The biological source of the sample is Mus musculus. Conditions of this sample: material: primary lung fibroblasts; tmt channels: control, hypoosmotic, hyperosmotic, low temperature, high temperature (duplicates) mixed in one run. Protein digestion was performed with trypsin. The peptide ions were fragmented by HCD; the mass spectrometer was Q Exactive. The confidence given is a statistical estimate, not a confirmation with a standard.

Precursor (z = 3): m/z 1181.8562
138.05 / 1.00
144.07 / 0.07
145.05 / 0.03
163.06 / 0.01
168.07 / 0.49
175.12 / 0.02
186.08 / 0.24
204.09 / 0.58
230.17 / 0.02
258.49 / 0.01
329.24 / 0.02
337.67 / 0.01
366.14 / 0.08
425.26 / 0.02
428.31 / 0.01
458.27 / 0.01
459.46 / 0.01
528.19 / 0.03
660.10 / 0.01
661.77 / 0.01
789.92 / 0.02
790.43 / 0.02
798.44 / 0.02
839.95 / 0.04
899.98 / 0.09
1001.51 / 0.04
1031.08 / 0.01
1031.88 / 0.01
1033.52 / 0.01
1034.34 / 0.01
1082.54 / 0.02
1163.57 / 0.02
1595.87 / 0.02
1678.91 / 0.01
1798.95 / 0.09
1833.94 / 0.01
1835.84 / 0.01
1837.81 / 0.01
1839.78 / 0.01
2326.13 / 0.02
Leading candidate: (tmt)-VVN(HexNAc4Hex7)STTGPGEHLR isolated at M+1
Assignment confidence: 0.90
Mods: a TMT 6/10/11-plex tag on the N-terminus and an N-glycan of composition HexNAc4Hex7 on N3; Theoretical neutral mass: 3541.5503 Da; Share of listed intensity explained: 91%; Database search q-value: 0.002; Taxon: Mus musculus; Neutral mass: 3542.547 Da (M+1 peak); Residues the ladder does not order: N3-E10, H11-L12
Assignments:
| m/z | ion |
|---|---|
| 138.05 | ox HexNAc fragment |
| 144.07 | ox HexNAc fragment |
| 168.07 | ox HexNAc-2H2O |
| 175.12 | y1 |
| 186.08 | ox HexNAc-H2O |
| 204.09 | ox HexNAc |
| 230.17 | whole tag |
| 329.24 | b1 |
| 366.14 | ox HexHexNAc |
| 425.26 | y3 |
| 428.31 | b2 |
| 528.19 | ox Hex2HexNAc |
| 798.44 | Y0 2+ |
| 899.98 | Y1 2+ |
| 1001.51 | Y2 2+ |
| 1082.54 | Y3 2+ |
| 1163.57 | Y4 2+ |
| 1595.87 | Y0 |
| 1798.95 | Y1 |
| 2326.13 | Y4 |